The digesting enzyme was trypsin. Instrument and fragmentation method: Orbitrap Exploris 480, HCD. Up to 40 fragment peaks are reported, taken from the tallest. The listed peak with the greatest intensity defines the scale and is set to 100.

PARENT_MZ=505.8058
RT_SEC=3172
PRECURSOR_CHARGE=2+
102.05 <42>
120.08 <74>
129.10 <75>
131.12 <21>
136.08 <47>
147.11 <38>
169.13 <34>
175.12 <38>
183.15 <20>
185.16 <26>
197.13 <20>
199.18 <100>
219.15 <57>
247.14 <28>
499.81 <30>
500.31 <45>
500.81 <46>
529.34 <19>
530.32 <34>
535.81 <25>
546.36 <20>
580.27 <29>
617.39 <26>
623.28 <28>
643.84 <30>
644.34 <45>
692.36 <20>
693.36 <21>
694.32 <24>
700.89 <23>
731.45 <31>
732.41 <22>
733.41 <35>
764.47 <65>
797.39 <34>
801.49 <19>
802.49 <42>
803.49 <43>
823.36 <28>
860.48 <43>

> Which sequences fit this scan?
VFFAGLTKK
Estimated probability: 99%

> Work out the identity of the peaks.
129.10 (y1-18); 120.08 (F immonium); 764.47 (y7); 219.15 (a2); 147.11 (y1); 247.14 (b2); 617.39 (y6); 546.36 (y5); 529.34 (y5-17)
Apparently also in the isolation window: TRYSDAELEEFR/3 at m/z 505.91, with 175.12 (y1); 580.27 (y4); 623.28 (b5); 693.36 (y5); 823.36 (b7)